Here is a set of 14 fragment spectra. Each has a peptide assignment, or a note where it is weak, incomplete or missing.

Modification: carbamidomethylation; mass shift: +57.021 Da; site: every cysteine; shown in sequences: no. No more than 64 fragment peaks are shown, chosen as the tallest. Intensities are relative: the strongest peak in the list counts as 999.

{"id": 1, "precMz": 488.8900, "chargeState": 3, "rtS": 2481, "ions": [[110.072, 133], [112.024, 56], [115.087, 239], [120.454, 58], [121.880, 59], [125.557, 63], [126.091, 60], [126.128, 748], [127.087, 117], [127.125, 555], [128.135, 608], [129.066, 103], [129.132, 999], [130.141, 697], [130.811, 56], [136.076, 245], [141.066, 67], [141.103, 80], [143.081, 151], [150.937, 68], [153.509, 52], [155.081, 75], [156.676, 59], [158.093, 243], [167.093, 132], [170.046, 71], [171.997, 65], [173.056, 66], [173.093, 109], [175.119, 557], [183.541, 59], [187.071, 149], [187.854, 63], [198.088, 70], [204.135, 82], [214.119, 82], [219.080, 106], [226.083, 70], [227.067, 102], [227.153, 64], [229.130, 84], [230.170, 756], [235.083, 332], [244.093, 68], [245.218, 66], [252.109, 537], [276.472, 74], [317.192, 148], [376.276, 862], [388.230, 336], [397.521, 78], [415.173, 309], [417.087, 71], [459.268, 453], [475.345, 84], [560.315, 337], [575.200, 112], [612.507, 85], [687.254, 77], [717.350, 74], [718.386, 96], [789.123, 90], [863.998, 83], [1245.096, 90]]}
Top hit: NHYCTASATAAAAR [good, 90%]
Assigned peaks: H immonium = 110.072, Y immonium = 136.076, y1-NH3+ = 158.093, y1+ = 175.119, AAA internal = 214.119, y2-NH3+ = 229.130, b2-NH3+ = 235.083, b2+ = 252.109, y3+ = 317.192, y4+ = 388.230, b3+ = 415.173, y5+ = 459.268, y6+ = 560.315, b4+ = 575.200, y8+ = 718.386

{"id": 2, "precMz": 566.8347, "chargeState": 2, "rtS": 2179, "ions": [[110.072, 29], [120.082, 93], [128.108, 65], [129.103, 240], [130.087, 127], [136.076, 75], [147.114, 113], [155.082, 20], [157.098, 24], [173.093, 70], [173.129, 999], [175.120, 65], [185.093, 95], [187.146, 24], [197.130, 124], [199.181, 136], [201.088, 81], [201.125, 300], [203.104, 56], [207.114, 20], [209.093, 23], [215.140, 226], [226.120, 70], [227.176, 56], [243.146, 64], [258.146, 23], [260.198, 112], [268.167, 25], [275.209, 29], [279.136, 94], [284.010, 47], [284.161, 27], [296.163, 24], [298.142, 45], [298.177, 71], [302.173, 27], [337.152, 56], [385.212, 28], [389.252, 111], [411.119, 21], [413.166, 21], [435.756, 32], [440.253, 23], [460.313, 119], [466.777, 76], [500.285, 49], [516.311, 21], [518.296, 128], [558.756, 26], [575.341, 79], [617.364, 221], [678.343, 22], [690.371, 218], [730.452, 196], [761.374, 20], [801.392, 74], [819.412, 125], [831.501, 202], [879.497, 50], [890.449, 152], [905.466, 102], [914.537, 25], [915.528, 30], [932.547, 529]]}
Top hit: TVTTLVENKK [firm, 99%]
Assigned peaks: y1-H2O+ = 129.103, y1-NH3+ = 130.087, y1+ = 147.114, a2+ = 173.129, TT-H2O internal = 185.093, TL-CO internal = 187.146, TL-H2O internal = 197.130, b2+ = 201.125, TT internal = 203.104, TL internal = 215.140, NK internal = 243.146, y2+ = 275.209, b3-H2O+ = 284.161, b3+ = 302.173, b4-H2O+ = 385.212, y3+ = 389.252, y8++ = 466.777, y4-H2O+ = 500.285, b5+ = 516.311, y4+ = 518.296, y5+ = 617.364, y6+ = 730.452, y7+ = 831.501, y8-H2O+ = 914.537, y8-NH3+ = 915.528, y8+ = 932.547

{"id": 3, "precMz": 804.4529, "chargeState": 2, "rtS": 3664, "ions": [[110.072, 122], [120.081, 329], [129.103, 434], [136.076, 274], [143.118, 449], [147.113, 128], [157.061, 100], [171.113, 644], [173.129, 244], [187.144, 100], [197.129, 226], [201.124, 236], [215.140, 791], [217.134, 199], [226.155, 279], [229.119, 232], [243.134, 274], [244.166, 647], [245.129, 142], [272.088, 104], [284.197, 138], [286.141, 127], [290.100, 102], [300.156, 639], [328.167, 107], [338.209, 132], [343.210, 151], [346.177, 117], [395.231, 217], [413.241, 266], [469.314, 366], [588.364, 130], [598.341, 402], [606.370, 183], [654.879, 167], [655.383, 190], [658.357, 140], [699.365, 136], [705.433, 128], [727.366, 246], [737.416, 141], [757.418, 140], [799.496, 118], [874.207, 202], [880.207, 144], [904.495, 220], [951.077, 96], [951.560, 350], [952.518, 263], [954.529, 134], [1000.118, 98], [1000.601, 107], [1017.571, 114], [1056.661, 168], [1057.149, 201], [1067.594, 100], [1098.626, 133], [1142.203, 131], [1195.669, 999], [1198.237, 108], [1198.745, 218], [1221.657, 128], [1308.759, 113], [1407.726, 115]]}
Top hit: AVELPFTLMHPKPK [firm, 99%]
Assigned peaks: H immonium = 110.072, F immonium = 120.081, y1-H2O+ = 129.103, a2+ = 143.118, y1+ = 147.113, b2+ = 171.113, TL-CO internal = 187.144, TL-H2O internal = 197.129, VE-CO internal = 201.124, TL internal = 215.140, PF-CO internal = 217.134, y2-H2O+ = 226.155, VE internal = 229.119, EL internal = 243.134, y2+ = 244.166, PF internal = 245.129, b3+ = 300.156, PFT-H2O internal = 328.167, PFT internal = 346.177, b4-H2O+ = 395.231, b4+ = 413.241, y4+ = 469.314, y10++ = 598.341, y5+ = 606.370, y11++ = 654.879, y11++ 13C = 655.383, PFTLMH internal = 727.366, y6+ = 737.416, y8+ = 951.560, y9+ = 1098.626, y10+ = 1195.669, y11+ = 1308.759

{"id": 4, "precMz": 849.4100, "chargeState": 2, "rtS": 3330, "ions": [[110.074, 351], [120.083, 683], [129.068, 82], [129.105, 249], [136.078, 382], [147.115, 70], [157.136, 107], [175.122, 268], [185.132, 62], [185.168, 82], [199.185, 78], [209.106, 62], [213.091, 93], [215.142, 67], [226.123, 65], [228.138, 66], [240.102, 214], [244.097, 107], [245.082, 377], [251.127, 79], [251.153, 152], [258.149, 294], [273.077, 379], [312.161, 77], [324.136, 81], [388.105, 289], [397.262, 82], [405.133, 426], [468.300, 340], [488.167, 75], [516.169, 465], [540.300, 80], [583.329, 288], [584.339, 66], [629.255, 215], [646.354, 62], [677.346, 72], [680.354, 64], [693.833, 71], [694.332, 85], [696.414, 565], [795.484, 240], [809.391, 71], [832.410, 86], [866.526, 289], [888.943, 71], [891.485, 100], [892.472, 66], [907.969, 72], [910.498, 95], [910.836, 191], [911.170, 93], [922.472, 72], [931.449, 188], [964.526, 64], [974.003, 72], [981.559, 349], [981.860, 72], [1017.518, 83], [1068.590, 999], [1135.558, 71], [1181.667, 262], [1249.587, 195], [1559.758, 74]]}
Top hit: ICDQISDAVLDAHLQ [tentative, 60%]
Assigned peaks: H immonium = 110.074

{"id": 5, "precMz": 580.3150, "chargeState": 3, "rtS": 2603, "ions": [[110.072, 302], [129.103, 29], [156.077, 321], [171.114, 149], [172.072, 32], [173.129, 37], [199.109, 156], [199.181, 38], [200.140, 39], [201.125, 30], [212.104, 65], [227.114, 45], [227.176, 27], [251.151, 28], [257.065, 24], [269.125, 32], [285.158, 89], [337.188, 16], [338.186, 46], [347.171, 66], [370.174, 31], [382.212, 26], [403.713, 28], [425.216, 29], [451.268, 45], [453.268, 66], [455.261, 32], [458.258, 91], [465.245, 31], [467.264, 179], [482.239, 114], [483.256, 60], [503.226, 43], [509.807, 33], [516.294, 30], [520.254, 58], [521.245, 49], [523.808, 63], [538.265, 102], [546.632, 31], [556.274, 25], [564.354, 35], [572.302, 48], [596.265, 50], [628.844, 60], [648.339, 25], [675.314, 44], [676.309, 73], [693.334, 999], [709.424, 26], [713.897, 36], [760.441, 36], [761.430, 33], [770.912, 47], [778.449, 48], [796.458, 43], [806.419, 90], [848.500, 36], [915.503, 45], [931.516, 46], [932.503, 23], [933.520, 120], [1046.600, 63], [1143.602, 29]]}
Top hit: TPNGLILSHLPNGPTAH [firm, 99%]
Assigned peaks: H immonium = 110.072, y1+ = 156.077, a2+ = 171.114, NG internal = 172.072, LS-CO internal = 173.129, b2+ = 199.109, LI-CO internal = 199.181, LS internal = 201.125, PN internal = 212.104, y2+ = 227.114, LI internal = 227.176, HL internal = 251.151, PNG internal = 269.125, a3+ = 285.158, LSH internal = 338.186, y7++ = 347.171, b4+ = 370.174, PNGL internal = 382.212, y8++ = 403.713, y4+ = 425.216, ILSH internal = 451.268, a5+ = 455.261, b9-H2O++ = 458.258, b5-H2O+ = 465.245, b9++ = 467.264, y5+ = 482.239, b5+ = 483.256, b10++ = 523.808, PNGPTA internal = 538.265, y16+++ = 546.632, y11++ = 572.302, y12++ = 628.844, y7-NH3+ = 676.309, y7+ = 693.334, b7+ = 709.424, y14++ = 713.897, y15++ = 770.912, b8-H2O+ = 778.449, b8+ = 796.458, y8+ = 806.419, b9-H2O+ = 915.503, b9+ = 933.520, b10+ = 1046.600, y11+ = 1143.602

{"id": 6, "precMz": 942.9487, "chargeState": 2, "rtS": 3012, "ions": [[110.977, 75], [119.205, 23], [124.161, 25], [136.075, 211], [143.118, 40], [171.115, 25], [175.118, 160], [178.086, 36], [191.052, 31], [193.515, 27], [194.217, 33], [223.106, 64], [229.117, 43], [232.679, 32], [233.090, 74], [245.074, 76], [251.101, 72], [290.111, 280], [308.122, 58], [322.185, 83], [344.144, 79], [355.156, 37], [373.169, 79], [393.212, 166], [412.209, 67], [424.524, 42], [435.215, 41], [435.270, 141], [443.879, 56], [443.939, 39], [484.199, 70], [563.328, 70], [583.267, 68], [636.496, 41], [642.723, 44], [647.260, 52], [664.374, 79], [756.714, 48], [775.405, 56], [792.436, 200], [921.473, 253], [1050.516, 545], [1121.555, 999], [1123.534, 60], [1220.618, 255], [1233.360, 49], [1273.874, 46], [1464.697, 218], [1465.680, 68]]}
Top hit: YSGLDEVAEEQTQLFR [firm, 99%]
Assigned peaks: Y immonium = 136.075, y1+ = 175.118, a2+ = 223.106, LD internal = 229.117, b2-H2O+ = 233.090, DE internal = 245.074, b2+ = 251.101, b3-H2O+ = 290.111, b3+ = 308.122, y2+ = 322.185, DEV internal = 344.144, SGLD internal = 373.169, y3+ = 435.270, y4+ = 563.328, b6-H2O+ = 647.260, y5+ = 664.374, y6-NH3+ = 775.405, y6+ = 792.436, y7+ = 921.473, y8+ = 1050.516, y9+ = 1121.555, y10+ = 1220.618, y12+ = 1464.697

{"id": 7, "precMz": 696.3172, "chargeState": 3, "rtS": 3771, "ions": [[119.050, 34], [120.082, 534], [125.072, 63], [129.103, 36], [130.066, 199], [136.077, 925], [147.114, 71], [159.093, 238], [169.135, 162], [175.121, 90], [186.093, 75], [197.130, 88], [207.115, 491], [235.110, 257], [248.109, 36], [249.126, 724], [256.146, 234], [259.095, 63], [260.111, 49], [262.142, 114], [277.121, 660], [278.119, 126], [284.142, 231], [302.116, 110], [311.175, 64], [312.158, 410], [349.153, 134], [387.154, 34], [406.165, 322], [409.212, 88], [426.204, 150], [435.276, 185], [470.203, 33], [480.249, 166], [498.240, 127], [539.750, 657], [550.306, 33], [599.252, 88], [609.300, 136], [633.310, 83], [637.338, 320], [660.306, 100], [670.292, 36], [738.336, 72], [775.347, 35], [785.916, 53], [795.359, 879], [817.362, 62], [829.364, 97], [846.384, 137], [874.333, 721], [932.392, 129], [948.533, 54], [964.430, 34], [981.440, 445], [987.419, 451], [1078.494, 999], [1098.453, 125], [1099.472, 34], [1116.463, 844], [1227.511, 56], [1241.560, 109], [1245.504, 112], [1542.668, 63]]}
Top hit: AYNPVDWYPWGQ(+0.98)EAFDK [firm, 99%]
Assigned peaks: F immonium = 120.082, y1-H2O+ = 129.103, Y immonium = 136.077, y1+ = 147.114, W immonium = 159.093, PV-CO internal = 169.135, PV internal = 197.130, a2+ = 207.115, b2+ = 235.110, PW-CO internal = 256.146, Q(+0.98)E internal = 259.095, y2+ = 262.142, PW internal = 284.142, DW internal = 302.116, NPV internal = 311.175, PVD internal = 312.158, b3+ = 349.153, GQ(+0.98)EA internal = 387.154, y3+ = 409.212, NPVD internal = 426.204, y4+ = 480.249, PVDW internal = 498.240, y9++ = 539.750, PWGQ(+0.98)E internal = 599.252, b6+ = 660.306, PWGQ(+0.98)EA internal = 670.292, y6+ = 738.336, y7+ = 795.359, b7-NH3+ = 829.364, b7+ = 846.384, y8+ = 981.440, y9+ = 1078.494, y10+ = 1241.560, y12+ = 1542.668

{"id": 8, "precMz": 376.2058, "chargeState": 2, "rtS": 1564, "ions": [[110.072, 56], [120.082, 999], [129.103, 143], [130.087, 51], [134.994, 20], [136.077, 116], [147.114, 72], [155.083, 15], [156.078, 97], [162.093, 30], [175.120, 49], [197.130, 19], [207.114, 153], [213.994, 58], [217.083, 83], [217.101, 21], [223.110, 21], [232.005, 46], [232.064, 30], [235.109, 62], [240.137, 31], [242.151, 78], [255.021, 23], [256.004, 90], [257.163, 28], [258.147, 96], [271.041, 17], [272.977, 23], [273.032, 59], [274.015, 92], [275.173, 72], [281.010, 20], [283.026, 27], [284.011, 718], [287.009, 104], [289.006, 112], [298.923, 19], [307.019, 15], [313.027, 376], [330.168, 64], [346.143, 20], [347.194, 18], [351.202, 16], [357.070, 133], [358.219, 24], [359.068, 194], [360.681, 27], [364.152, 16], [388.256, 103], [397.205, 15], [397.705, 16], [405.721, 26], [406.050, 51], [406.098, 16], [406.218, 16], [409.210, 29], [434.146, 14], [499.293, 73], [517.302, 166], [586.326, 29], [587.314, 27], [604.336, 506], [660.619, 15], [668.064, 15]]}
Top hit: FSELQK [firm, 99%]
Assigned peaks: F immonium = 120.082, y1-H2O+ = 129.103, y1-NH3+ = 130.087, y1+ = 147.114, a2+ = 207.114, SE internal = 217.083, b2-H2O+ = 217.101, b2+ = 235.109, LQ internal = 242.151, y2-H2O+ = 257.163, y2-NH3+ = 258.147, y2+ = 275.173, SEL internal = 330.168, b3-H2O+ = 346.143, b3+ = 364.152, y3+ = 388.256, y4-H2O+ = 499.293, y4+ = 517.302, y5-H2O+ = 586.326, y5+ = 604.336

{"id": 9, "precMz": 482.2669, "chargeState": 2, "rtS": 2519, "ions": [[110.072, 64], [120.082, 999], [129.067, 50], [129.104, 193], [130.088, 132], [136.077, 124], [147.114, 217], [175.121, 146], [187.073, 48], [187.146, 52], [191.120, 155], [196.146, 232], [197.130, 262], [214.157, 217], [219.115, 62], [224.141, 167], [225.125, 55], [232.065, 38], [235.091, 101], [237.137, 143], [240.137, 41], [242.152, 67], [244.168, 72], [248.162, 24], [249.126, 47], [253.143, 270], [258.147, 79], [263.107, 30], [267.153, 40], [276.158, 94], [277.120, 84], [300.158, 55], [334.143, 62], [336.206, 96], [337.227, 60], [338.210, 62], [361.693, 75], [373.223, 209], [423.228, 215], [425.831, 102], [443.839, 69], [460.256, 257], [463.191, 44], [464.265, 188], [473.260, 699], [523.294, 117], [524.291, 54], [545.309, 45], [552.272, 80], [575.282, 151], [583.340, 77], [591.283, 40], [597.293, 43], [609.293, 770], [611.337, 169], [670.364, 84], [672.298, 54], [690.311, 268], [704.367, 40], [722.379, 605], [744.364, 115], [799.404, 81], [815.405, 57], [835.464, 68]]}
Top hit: QLLGEFEK [good, 90%]
Assigned peaks: F immonium = 120.082, y1-H2O+ = 129.104, y1-NH3+ = 130.088, y1+ = 147.114, GE internal = 187.073, a2+ = 214.157, b2-H2O+ = 224.141, b2-NH3+ = 225.125, b2+ = 242.152, EF-CO internal = 249.126, y2-H2O+ = 258.147, y2+ = 276.158, EF internal = 277.120, LGE internal = 300.158, GEF internal = 334.143, b3-H2O+ = 337.227, b3-NH3+ = 338.210, y6++ = 361.693, y3+ = 423.228, p-H2O++ = 473.260, b5-H2O+ = 523.294, y4+ = 552.272, y5-H2O+ = 591.283, y5+ = 609.293, b6-H2O+ = 670.364, y6-H2O+ = 704.367, y6+ = 722.379, b7-H2O+ = 799.404, y7+ = 835.464

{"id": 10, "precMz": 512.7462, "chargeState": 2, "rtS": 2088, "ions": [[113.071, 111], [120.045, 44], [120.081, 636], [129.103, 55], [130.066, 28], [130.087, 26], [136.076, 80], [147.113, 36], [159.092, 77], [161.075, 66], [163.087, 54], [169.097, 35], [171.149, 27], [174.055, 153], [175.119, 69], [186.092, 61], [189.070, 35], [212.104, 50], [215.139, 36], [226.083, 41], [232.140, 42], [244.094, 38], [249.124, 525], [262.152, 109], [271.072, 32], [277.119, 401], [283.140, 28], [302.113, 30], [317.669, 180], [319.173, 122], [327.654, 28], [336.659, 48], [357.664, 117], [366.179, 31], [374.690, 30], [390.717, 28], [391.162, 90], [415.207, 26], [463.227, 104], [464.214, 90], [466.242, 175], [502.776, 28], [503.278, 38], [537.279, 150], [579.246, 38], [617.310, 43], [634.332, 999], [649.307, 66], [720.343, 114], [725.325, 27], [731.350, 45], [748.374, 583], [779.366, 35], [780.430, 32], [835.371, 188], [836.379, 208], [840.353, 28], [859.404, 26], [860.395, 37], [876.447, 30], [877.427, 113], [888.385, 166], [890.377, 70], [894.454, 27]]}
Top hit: FENPAFSGR [firm, 99%]
Assigned peaks: F immonium = 120.081, PA internal = 169.097, y1+ = 175.119, NP internal = 212.104, EN-H2O internal = 226.083, y2+ = 232.140, EN internal = 244.094, a2+ = 249.124, b2+ = 277.119, NPA internal = 283.140, y6++ = 317.669, y3+ = 319.173, y7-NH3++ = 366.179, y7++ = 374.690, b3+ = 391.162, y4+ = 466.242, y5+ = 537.279, y6-NH3+ = 617.310, y6+ = 634.332, y7-NH3+ = 731.350, y7+ = 748.374, y8-H2O+ = 859.404, y8-NH3+ = 860.395

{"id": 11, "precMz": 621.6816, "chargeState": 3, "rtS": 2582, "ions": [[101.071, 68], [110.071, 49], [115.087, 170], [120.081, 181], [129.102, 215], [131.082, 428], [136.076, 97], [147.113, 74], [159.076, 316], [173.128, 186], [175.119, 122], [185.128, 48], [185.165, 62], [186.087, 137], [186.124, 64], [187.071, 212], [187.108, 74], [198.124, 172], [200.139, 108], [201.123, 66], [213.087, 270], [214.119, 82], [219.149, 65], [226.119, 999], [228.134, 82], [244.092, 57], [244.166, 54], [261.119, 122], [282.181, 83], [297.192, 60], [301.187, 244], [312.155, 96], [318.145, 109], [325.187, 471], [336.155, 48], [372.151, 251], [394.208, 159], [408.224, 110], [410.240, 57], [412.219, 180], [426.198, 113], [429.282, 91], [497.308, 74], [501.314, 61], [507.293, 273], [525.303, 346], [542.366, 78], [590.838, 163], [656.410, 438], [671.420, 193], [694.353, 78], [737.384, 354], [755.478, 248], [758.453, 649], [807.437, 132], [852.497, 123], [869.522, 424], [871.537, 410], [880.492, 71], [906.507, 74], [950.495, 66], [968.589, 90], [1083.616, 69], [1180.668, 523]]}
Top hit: SAPQVSIPDVNVNLKGPK [firm, 99%]
Assigned peaks: Q immonium = 101.071, y1-H2O+ = 129.102, a2+ = 131.082, y1+ = 147.113, b2+ = 159.076, a3+ = 228.134, y2+ = 244.166, y3+ = 301.187, PDV internal = 312.155, PQV internal = 325.187, PQVS internal = 412.219, PDVN internal = 426.198, y4+ = 429.282, PQVSI internal = 525.303, y5+ = 542.366, y11++ = 590.838, y6+ = 656.410, y7+ = 755.478, y8-NH3+ = 852.497, y8+ = 869.522, y9+ = 968.589, y10+ = 1083.616, y11+ = 1180.668

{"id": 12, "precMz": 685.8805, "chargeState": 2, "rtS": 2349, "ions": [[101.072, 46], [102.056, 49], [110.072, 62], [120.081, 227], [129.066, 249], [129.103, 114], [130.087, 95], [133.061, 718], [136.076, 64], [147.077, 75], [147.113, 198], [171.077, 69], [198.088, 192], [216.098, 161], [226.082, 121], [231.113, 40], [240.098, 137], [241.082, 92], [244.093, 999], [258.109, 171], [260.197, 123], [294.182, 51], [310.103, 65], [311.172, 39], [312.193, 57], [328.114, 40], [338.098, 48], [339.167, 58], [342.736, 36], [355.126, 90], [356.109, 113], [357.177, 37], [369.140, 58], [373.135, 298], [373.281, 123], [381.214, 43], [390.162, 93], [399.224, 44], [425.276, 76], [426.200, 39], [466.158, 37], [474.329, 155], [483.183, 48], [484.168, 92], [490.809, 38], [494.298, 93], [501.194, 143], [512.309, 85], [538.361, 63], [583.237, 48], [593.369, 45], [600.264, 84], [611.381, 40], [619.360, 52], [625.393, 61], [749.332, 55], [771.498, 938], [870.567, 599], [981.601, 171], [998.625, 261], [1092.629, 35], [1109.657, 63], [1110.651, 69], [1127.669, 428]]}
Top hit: NQ(+0.98)EQVSPLTLLK [tentative, 50%]; else N(+0.98)QEQVSPLTLLK [tentative, 50%]
Assigned peaks (first sequence): Q immonium = 101.072, E immonium = 102.056, y1-H2O+ = 129.103, y1-NH3+ = 130.087, y1+ = 147.113, a2+ = 216.098, b2-H2O+ = 226.082, EQ-H2O internal = 240.098, b2+ = 244.093, EQ internal = 258.109, y2+ = 260.197, PLT-H2O internal = 294.182, PLT internal = 312.193, EQV-H2O internal = 339.167, y6++ = 342.736, b3-H2O+ = 355.126, b3-NH3+ = 356.109, EQV internal = 357.177, b3+ = 373.135, y3+ = 373.281, SPLT internal = 399.224, PLTL internal = 425.276, y4+ = 474.329, b4-H2O+ = 483.183, b4-NH3+ = 484.168, y9-H2O++ = 490.809, b4+ = 501.194, PLTLL internal = 538.361, b5-NH3+ = 583.237, b5+ = 600.264, y7+ = 771.498, y8+ = 870.567, y9-NH3+ = 981.601, y9+ = 998.625, y10-H2O+ = 1109.657, y10-NH3+ = 1110.651, y10+ = 1127.669

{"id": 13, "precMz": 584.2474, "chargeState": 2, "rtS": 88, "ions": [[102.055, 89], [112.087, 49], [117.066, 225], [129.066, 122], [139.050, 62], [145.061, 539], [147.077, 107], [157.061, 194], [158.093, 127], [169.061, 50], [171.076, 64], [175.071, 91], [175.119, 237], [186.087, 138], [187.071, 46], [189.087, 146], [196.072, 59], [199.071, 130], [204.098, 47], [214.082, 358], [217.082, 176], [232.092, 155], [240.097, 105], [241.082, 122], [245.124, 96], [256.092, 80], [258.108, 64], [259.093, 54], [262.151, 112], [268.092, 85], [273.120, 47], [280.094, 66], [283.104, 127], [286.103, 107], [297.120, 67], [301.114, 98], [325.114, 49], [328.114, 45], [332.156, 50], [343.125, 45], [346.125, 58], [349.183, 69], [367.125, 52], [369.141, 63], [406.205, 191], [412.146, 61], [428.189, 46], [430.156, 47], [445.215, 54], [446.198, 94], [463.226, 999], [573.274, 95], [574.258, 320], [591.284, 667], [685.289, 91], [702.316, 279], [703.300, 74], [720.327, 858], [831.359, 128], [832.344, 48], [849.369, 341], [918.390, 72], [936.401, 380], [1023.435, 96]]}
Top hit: SGSSEEQGGSSR [firm, 99%]
Assigned peaks: E immonium = 102.055, R-NH3 immonium = 112.087, a2+ = 117.066, b2+ = 145.061, SS-CO internal = 147.077, SS-H2O internal = 157.061, y1-NH3+ = 158.093, SS internal = 175.071, y1+ = 175.119, QG internal = 186.087, SE-CO internal = 189.087, SE-H2O internal = 199.071, a3+ = 204.098, b3-H2O+ = 214.082, SE internal = 217.082, b3+ = 232.092, EQ-H2O internal = 240.097, EE-H2O internal = 241.082, y2-NH3+ = 245.124, EQ internal = 258.108, EE internal = 259.093, y2+ = 262.151, b4-H2O+ = 301.114, SEE-H2O internal = 328.114, y3-NH3+ = 332.156, SEE internal = 346.125, y3+ = 349.183, y4+ = 406.205, b5-H2O+ = 430.156, y5-H2O+ = 445.215, y5-NH3+ = 446.198, y5+ = 463.226, y6-H2O+ = 573.274, y6-NH3+ = 574.258, y6+ = 591.284, y7-H2O+ = 702.316, y7-NH3+ = 703.300, y7+ = 720.327, y8-H2O+ = 831.359, y8-NH3+ = 832.344, y8+ = 849.369, y9-H2O+ = 918.390, y9+ = 936.401, y10+ = 1023.435

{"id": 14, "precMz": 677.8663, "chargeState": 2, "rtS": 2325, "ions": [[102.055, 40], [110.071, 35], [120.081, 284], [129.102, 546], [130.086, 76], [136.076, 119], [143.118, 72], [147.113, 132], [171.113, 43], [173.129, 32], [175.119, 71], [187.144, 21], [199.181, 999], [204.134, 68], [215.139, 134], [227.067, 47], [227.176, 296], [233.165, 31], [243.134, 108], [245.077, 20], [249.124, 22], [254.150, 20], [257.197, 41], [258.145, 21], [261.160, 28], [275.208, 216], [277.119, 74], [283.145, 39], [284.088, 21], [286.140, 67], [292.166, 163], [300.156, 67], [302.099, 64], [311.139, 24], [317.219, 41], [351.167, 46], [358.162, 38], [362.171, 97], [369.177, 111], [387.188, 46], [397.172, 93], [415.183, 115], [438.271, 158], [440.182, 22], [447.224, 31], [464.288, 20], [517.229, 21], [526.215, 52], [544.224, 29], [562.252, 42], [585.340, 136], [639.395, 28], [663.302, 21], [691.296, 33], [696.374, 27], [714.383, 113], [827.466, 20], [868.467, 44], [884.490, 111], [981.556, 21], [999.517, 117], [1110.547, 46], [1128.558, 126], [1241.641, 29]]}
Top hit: LLEDGIEFYKK [firm, 99%]
Assigned peaks: E immonium = 102.055, F immonium = 120.081, y1-H2O+ = 129.102, y1-NH3+ = 130.086, Y immonium = 136.076, GI-CO internal = 143.118, y1+ = 147.113, GI internal = 171.113, a2+ = 199.181, LE-CO internal = 215.139, ED-H2O internal = 227.067, b2+ = 227.176, LE internal = 243.134, ED internal = 245.077, EF-CO internal = 249.124, y2-H2O+ = 257.197, y2+ = 275.208, EF internal = 277.119, FY-CO internal = 283.145, EDG-H2O internal = 284.088, DGI internal = 286.140, YK internal = 292.166, GIE internal = 300.156, EDG internal = 302.099, FY internal = 311.139, LED internal = 358.162, LEDG internal = 415.183, y3+ = 438.271, EFY internal = 440.182, GIEF internal = 447.224, y4+ = 585.340, y5-H2O+ = 696.374, y5+ = 714.383, y6+ = 827.466, y7+ = 884.490, y8+ = 999.517, y9-H2O+ = 1110.547, y9+ = 1128.558, y10+ = 1241.641

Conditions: The biological source of the sample is Homo sapiens. The fragmentation method was HCD.